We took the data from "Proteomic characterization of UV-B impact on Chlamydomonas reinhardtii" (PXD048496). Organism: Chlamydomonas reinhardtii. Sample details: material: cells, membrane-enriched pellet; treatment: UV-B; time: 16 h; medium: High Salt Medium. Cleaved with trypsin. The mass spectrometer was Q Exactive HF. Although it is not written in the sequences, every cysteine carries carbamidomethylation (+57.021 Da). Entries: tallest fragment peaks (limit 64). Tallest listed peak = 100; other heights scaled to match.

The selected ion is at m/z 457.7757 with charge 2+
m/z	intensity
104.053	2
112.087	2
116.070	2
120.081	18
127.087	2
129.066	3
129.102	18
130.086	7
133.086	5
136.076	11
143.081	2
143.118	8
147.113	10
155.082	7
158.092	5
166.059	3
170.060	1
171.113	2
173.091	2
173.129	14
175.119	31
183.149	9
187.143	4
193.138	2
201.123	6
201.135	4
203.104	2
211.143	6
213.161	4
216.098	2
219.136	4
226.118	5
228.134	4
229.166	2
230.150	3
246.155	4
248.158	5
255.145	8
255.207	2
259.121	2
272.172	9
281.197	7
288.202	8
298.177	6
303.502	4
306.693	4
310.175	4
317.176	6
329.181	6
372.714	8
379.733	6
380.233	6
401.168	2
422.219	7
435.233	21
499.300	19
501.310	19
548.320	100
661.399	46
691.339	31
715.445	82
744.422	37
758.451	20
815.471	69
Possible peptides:
#1 VGPLLYPR 99%
PTMs: none
Formula: C44H71N11O10
Monoisotopic mass: 913.5385 Da
Precursor error: -1.8 ppm
Intensity explained: 49%
Bond coverage: 7 of 7
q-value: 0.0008
Taxon: Chlamydomonas reinhardtii
Neutral mass: 913.537 Da
Residues whose order the peaks leave open: none
Peak annotations: {"imm R-NH3": 112.087, "int GP-CO": 127.087, "a2": 129.102, "imm Y": 136.076, "int GP": 155.082, "y1-NH3": 158.092, "y1": 175.119, "int PL-CO": 183.149, "int PL": 211.143, "y2-NH3": 255.145, "y2": 272.172, "y6++": 379.733, "y3": 435.233, "y4": 548.320, "y5": 661.399, "y6": 758.451, "y7": 815.471}